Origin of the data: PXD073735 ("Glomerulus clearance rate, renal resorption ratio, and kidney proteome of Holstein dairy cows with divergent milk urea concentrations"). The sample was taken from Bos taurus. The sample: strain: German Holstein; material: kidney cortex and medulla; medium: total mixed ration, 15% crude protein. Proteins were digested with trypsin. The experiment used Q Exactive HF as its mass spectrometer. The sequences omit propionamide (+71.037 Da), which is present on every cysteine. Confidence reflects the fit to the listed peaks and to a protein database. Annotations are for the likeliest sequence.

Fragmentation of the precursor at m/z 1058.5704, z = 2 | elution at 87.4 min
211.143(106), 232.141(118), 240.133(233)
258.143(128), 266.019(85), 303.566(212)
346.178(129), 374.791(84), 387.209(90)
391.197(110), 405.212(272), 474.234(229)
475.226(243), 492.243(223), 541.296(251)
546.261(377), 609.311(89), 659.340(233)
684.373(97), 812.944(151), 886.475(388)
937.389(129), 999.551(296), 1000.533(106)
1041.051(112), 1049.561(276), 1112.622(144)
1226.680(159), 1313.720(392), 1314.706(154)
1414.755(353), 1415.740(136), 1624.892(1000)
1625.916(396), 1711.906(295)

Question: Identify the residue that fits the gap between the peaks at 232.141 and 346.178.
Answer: The observed gap, 114.037, agrees with the residue mass of asparagine (N), 114.043.

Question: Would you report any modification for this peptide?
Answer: None to report.

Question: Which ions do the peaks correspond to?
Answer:
y2 +GR	232.141
y3 +N	346.178
y4 +E	475.226
y5 +A	546.261
y6 +L	659.340
y8 +NL	886.475
y9 +I	999.551
y10 +L	1112.622
y11 +N	1226.680
y12 +S	1313.720
y13 +T	1414.755
y15 +PL	1624.892
y15^2	812.944
y16 +S	1711.906
b2 +EK	258.143
b3 +F	405.212
b4 +S	492.243
b2-18	240.133
b3-18	387.209
b4-18	474.234
b6-18	684.373
precursor-18^2	1049.561
internal-PL	211.143

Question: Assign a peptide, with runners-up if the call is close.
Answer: EKFSPLTSNLINLLAENGR, 0.99

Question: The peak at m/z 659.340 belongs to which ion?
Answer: m/z 659.340 is due to y6, that is, the last 6 residues (LAENGR), charge 1+.

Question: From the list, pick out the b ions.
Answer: b2, b3 and b4.